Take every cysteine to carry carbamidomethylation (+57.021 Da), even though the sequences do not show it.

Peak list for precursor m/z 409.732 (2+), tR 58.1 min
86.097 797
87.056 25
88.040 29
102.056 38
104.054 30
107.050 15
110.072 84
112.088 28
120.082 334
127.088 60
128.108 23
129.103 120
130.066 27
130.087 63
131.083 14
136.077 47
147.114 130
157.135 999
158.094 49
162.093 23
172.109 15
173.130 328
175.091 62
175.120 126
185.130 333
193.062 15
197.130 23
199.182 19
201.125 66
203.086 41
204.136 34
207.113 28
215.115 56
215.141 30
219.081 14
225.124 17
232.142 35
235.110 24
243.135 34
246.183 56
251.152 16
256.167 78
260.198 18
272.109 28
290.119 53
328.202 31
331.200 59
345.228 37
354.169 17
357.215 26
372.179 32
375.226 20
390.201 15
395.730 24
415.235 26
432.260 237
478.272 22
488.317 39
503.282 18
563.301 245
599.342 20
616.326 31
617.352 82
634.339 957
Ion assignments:
175.120,y1 +R
232.142,y2 +G
345.228,y3 +L
432.260,y4 +S
563.301,y5 +M
634.339,y6 +A
185.130,b2 +AI
256.167,b3 +A
158.094,y1-NH3
215.115,y2-NH3
328.202,y3-NH3
415.235,y4-NH3
616.326,y6-H2O
157.135,a2
173.130,int. SL-CO
175.091,int. AM-CO
201.125,int. SL
203.086,int. AM
219.081,int. MS
272.109,int. AMS-H2O
290.119,int. AMS
86.097,imm L/I
104.054,imm M
112.088,imm R-NH3
Candidates:
1) AIAMSLGR | 99%
Modified residues: none | Chemical formula: C34H63N11O10S | Calculated monoisotopic mass: 817.4480 Da | Matched intensity: 73% | Cleavages seen: 6 of 7 | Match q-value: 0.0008 | Protein match: 26S proteasome non-ATPase regulatory subunit 4 (778515, Q2F5X3) | Location: 263-270

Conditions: Sample from Bombyx mori. The digest was prepared with trypsin. Measured on Orbitrap Exploris 480 (HCD).